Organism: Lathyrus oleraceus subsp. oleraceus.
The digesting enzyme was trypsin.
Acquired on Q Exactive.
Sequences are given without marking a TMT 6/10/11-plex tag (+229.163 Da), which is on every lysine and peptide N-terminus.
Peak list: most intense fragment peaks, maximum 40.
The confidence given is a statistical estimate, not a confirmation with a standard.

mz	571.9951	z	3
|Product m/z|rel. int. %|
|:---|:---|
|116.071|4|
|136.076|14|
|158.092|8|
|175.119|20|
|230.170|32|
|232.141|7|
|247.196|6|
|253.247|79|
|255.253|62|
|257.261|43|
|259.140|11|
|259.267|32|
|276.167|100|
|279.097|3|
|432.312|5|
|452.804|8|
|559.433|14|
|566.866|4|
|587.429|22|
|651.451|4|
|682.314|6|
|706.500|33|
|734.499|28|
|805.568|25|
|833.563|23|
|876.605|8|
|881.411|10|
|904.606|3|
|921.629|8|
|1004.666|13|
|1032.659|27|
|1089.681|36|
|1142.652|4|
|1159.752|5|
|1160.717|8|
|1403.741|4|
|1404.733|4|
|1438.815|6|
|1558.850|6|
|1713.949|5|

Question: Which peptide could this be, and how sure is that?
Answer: KFVAQGAYDTR (prob. 0.99)

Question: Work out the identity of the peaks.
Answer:
y1: 175.119
y2: 276.167
y6: 682.314
y8: 881.411
b1: 587.429
b2: 734.499
b3: 833.563
b4: 904.606
b4(2+): 452.804
b5: 1032.659
b6: 1089.681
b7: 1160.717
b9: 1438.815
y1-NH3: 158.092
y2-NH3: 259.140
a1: 559.433
a2: 706.500
a3: 805.568
a4: 876.605
a5: 1004.666
int YD: 279.097
immonium Y: 136.076
whole tag: 230.170

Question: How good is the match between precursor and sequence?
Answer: Calculated m/z 571.9945 implies an error of +1.1 ppm.

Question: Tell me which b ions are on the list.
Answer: b1, b2, b3, b4, b5, b6, b7 and b9.

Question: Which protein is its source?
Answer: Vacuolar proton pump subunit B (KIW84_066255, A0A9D4WFA1, Pisum sativum), residues 472 to 482 (shared; other genes: 1).